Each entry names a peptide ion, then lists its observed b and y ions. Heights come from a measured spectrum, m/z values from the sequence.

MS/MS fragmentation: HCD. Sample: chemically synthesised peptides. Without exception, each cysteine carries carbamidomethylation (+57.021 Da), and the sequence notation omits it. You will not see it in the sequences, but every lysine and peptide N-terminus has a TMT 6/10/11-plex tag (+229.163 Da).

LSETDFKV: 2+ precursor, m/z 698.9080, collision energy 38
343.254 53 b1
430.286 22 b2
475.344 26 y2
559.329 32 b3
622.413 93 y3
640.369 35 b7^2
660.377 11 b4
737.440 12 y4
775.404 100 b5
838.487 27 y5
922.472 16 b6
967.530 11 y6
1054.562 49 y7

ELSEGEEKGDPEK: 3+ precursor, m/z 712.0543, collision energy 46
359.213 74 b1
376.276 53 y1
472.297 23 b2
505.318 12 y2
559.329 18 b3
566.342 2 y6^2
602.371 100 y3
688.371 13 b4
709.382 2 b9^2
717.398 4 y4
723.896 1 y9^2
745.393 10 b5
766.896 10 b10^2
774.419 6 y5
874.436 15 b6
1003.478 9 b7

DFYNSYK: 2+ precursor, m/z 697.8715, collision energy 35
345.197 100 b1
376.276 41 y1
492.266 46 b2
539.339 23 y2
626.371 32 y3
655.329 28 b3
740.414 28 y4
769.372 36 b4
856.404 21 b5
903.477 15 y5
1019.467 8 b6
1050.546 19 y6

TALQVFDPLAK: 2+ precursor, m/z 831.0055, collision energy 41
331.218 30 b1
376.276 33 y1
402.255 53 b2
447.313 31 y2
515.339 44 b3
560.397 7 y3
643.398 60 b4
657.450 100 y4
742.466 21 b5
772.477 6 y5
889.534 7 b6
919.545 7 y6
1004.561 29 b7
1018.613 3 y7
1101.614 1 b8
1146.672 2 y8
1214.698 1 b9

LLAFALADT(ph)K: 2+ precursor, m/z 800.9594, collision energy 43
343.254 100 b1
376.276 36 y1
456.338 77 b2
527.375 48 b3
674.444 33 b4
745.481 29 b5
858.565 9 b6
929.602 4 b7
1044.629 5 b8

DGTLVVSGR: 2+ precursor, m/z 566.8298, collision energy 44
175.119 100 y1
232.140 8 y2
319.172 10 y3
345.197 77 b1
402.219 7 b2
418.241 8 y4
503.266 44 b3
517.309 7 y5
616.350 63 b4
630.393 6 y6
715.419 29 b5
731.441 3 y7
788.462 29 y8
814.487 6 b6